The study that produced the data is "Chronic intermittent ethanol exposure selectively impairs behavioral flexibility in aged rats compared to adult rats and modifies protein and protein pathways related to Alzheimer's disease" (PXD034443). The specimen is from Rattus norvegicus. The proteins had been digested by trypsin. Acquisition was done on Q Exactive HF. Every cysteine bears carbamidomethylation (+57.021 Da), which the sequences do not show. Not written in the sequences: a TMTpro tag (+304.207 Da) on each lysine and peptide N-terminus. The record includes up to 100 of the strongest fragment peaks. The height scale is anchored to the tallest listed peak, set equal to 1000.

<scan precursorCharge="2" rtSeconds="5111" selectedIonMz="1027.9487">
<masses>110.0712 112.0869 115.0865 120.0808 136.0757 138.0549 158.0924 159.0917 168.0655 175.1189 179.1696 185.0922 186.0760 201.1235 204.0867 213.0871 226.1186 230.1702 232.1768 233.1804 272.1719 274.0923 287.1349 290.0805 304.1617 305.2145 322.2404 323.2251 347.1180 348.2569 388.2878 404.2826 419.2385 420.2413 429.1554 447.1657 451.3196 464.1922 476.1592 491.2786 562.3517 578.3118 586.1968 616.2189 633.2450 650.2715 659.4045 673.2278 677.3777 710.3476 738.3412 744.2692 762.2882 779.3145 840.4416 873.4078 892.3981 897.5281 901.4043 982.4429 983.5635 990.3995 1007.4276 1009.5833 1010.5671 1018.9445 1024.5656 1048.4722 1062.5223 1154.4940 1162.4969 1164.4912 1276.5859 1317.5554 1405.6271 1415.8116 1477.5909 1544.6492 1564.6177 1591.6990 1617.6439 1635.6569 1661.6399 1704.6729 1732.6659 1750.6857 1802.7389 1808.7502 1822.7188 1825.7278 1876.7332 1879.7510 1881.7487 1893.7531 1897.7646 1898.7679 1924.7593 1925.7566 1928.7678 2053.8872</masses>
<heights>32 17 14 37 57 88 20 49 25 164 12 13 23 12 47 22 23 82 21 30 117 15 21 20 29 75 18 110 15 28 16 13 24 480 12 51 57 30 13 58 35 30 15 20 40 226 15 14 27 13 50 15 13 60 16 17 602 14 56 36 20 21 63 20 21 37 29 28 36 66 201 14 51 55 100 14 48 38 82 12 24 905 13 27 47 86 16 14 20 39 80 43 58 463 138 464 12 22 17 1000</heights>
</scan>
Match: N[Deamidated]ASCYFDIEWCER, firm
PTMs: deamidation on N1
Formula: C83[13C]7H128N20[15N]2O29S2
Mass error: -0.3 ppm
Bond coverage: 12 of 12
Measured neutral mass: 2053.883 Da
Peak identities:
112.0869  imm. R-NH3
120.0808  imm. F
136.0757  imm. Y
158.0924  y1-NH3
159.0917  imm. W
175.1189  y1
287.1349  y2-NH3
290.0805  internal-CE
304.1617  y2
305.2145  cleaved tag
347.1180  internal-WC
420.2413  b1
447.1657  y3-NH3
464.1922  y3
476.1592  internal-EWC
491.2786  b2
578.3118  b3
586.1968  internal-CYFD
633.2450  y4-NH3
650.2715  y4
710.3476  a4
738.3412  b4
762.2882  y5-NH3
779.3145  y5
873.4078  a5
892.3981  y6
901.4043  b5
990.3995  y7-NH3
1007.4276  y7
1018.9445  parent-H2O²⁺
1048.4722  b6
1154.4940  y8
1276.5859  b8
1317.5554  y9
1405.6271  b9
1477.5909  y10
1564.6177  y11
1591.6990  b10
1617.6439  y12-H2O
1635.6569  y12